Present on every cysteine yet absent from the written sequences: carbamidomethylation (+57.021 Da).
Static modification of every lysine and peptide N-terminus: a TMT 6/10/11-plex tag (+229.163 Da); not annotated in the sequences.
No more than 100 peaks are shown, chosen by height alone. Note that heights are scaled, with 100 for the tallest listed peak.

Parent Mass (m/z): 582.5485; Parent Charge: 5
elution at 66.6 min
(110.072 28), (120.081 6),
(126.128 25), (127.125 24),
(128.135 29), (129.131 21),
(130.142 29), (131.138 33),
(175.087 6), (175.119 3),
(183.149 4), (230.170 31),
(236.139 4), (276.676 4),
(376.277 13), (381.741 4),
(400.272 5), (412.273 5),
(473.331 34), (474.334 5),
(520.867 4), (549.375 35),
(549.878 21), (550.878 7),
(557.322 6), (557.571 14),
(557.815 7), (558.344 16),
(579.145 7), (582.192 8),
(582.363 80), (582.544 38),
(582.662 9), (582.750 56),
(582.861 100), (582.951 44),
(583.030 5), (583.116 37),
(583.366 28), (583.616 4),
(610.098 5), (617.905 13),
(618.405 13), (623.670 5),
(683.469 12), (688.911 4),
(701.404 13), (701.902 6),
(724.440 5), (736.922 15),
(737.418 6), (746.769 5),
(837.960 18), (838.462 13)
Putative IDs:
1. GITGIEDKEAW(ox)HGKPLPK (0.90)
Modifications: oxidation on W11
Chemical formula: C122[13C]16H222N28[15N]4O35
Precursor error: +2.3 ppm
Intensity explained: 64%
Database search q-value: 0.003
Annotated peaks:
110.072 imm(H)
126.128 tag reporter
127.125 tag reporter
128.135 tag reporter
129.131 tag reporter
130.142 tag reporter
131.138 tag reporter
230.170 whole tag
376.277 y1
400.272 b2
412.273 y7^3
473.331 y2
474.334 y2 isotope
520.867 y5^2
549.375 y6^2
549.878 y6^2 isotope
558.344 b4
579.145 prec-NH3^5
582.544 prec^5
582.750 prec^5 isotope
582.951 prec^5 2nd isotope
617.905 y7^2
618.405 y7^2 isotope
623.670 b13^3
683.469 y4
701.404 b9^2
701.902 b9^2 isotope
736.922 b10^2
737.418 b10^2 isotope
746.769 y13^3
837.960 b11^2
838.462 b11^2 isotope

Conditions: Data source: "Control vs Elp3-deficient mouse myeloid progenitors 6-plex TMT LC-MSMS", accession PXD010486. Species of origin: Mus musculus. The digest was prepared with trypsin. Mass spectrometer used: Q Exactive.